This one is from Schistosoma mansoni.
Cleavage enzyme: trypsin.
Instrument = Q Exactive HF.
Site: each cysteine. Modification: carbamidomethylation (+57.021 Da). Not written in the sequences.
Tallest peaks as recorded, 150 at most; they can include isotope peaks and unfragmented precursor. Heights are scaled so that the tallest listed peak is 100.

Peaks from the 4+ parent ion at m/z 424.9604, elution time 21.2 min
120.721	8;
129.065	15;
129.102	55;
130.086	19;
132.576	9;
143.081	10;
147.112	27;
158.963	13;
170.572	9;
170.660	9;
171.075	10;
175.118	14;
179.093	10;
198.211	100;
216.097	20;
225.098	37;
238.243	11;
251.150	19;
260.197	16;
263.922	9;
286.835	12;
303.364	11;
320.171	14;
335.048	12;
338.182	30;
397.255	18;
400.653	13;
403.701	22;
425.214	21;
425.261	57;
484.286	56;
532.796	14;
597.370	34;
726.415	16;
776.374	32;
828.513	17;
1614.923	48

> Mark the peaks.
y1 +K: 147.11
y2 +L: 260.20
y3 +H: 397.26
y4 +S: 484.29
y5 +I: 597.37
y6 +E: 726.42
b2 +TN: 216.10
y1-18: 129.10
y1-17: 130.09
internal-ISH-18: 320.17
internal-ISH: 338.18

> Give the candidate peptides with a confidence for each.
TNTSSHQNTEISHLK, probability 0.99

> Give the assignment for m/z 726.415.
That peak, m/z 726.415, is y6: the last 6 residues (EISHLK), charge 1+.